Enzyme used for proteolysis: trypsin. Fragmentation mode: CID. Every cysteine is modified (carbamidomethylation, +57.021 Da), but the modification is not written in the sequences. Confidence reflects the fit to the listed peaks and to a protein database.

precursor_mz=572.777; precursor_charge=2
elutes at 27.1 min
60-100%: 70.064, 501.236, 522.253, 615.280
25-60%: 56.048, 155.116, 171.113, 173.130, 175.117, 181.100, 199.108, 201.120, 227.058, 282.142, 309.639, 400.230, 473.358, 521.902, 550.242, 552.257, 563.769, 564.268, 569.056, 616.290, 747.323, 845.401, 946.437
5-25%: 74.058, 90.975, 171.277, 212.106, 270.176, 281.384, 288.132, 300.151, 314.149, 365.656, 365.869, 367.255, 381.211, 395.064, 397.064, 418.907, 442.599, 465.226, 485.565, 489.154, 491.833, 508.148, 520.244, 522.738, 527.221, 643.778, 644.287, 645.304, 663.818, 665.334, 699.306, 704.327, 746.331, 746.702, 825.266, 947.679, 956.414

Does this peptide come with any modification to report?
Nope.

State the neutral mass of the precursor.
A neutral mass of 1143.539 Da follows from (m/z − 1.00728) × 2.

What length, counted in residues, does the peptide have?
It has 10 residues.

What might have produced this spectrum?
TPTVMNPNDR
Match confidence: 99%

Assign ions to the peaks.
175.117 y1 | 501.236 y4 | 615.280 y5 | 746.331 y6 | 845.401 y7 | 946.437 y8 | 522.253 y9++ | 199.108 b2 | 300.151 b3 | 181.100 b2-H2O | 282.142 b3-H2O | 381.211 b4-H2O | 171.113 a2 | 563.769 parent-H2O++ | 564.268 parent-NH3++ | 201.120 int TV | 70.064 Imm-P | 74.058 Imm-T